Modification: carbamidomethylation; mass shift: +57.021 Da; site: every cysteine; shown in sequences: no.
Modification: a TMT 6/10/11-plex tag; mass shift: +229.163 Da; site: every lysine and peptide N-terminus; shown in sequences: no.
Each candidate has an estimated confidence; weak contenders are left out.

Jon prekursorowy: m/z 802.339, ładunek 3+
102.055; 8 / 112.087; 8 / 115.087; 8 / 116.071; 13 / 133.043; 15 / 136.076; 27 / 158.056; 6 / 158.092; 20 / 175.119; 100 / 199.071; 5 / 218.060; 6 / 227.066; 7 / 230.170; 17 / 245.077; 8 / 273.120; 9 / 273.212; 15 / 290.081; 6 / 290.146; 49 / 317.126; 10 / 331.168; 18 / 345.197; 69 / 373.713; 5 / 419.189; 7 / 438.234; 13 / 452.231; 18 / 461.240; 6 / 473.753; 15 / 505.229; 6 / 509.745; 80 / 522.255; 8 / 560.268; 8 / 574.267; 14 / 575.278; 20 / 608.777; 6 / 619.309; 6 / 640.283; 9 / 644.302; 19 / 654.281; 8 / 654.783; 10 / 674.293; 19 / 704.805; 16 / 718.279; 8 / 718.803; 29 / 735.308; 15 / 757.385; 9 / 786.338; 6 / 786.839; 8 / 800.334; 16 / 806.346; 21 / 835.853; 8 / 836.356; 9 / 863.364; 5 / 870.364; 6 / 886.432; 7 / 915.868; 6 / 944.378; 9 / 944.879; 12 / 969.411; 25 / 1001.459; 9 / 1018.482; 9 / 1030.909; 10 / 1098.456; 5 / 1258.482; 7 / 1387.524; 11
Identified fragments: 175.119 (y1), 290.146 (y2), 419.189 (y3), 575.278 (y5), 735.308 (y6), 806.346 (y7), 969.411 (y8), 1098.456 (y9), 1258.482 (y10), 1387.524 (y11), 1030.909 (y16 2+), 345.197 (b1), 505.229 (b2), 331.168 (b3 2+), 452.231 (b5 2+), 1018.482 (b6), 509.745 (b6 2+), 574.267 (b7 2+), 654.281 (b8 2+), 718.803 (b9 2+), 800.334 (b10 2+), 835.853 (b11 2+), 915.868 (b12 2+), 944.378 (b13 2+), 158.092 (y1-NH3), 273.120 (y2-NH3), 718.279 (y6-NH3), 644.302 (b3-NH3), 757.385 (b4-NH3), 886.432 (b5-NH3), 1001.459 (b6-NH3), 218.060 (internal-CG), 227.066 (internal-ED-H2O), 245.077 (internal-ED), 290.081 (internal-EC), 317.126 (internal-CGV), 102.055 (immonium E), 112.087 (immonium R-NH3), 133.043 (immonium C(cam)), 136.076 (immonium Y), 230.170 (tag ion), 654.783 (b8 2+ 13C), 836.356 (b11 2+ 13C), 944.879 (b13 2+ 13C)
Best hit: DCRLEDECEYACGVEDR, probability 99%
Mods: only the fixed ones
Matched intensity: 81%
Bond coverage: 15 of 16
Species: Mus musculus
Residues the ladder does not order: L4-E5

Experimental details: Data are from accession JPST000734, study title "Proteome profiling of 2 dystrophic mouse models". Taxon: Mus musculus. Conditions of this sample: strain: C57BL/6 background; material: tibialis anterior muscle; health: mixed: healthy and Duchenne muscular dystrophy models; multiplexed genotypes: wild type, mdx, mdx52 (3 mice each); fraction: IEF fraction 09. The protease here was trypsin. The measurements used Q Exactive as the mass spectrometer and HCD for fragmentation.